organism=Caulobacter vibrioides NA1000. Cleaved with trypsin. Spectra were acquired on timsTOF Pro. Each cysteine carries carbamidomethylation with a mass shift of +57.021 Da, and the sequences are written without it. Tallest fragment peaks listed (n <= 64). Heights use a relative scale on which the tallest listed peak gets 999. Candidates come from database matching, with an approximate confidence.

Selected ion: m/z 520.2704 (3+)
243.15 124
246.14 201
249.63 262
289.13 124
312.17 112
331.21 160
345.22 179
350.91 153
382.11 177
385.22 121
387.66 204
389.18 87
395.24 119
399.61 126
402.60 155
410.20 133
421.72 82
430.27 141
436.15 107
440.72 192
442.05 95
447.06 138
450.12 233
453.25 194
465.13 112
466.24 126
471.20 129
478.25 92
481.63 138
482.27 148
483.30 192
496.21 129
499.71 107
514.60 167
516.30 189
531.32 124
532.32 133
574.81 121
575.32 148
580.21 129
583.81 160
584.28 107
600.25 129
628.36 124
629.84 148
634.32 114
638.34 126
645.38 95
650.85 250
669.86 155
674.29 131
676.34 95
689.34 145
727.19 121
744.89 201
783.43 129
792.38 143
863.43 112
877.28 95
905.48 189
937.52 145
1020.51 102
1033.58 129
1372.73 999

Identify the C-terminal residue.
The residue is arginine (R).

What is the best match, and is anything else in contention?
1. ADPGANKPYNTVVGR	0.99

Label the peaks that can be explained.
331.21: y3, 430.27: y4, 453.25: y8++, 514.60: prec-NH3+++, 531.32: y5, 629.84: y12-NH3++, 638.34: y12++, 645.38: y6, 905.48: y8, 1033.58: y9, 1372.73: y13

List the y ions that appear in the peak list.
y3, y4, y5, y6, y8, y9, y12 and y13.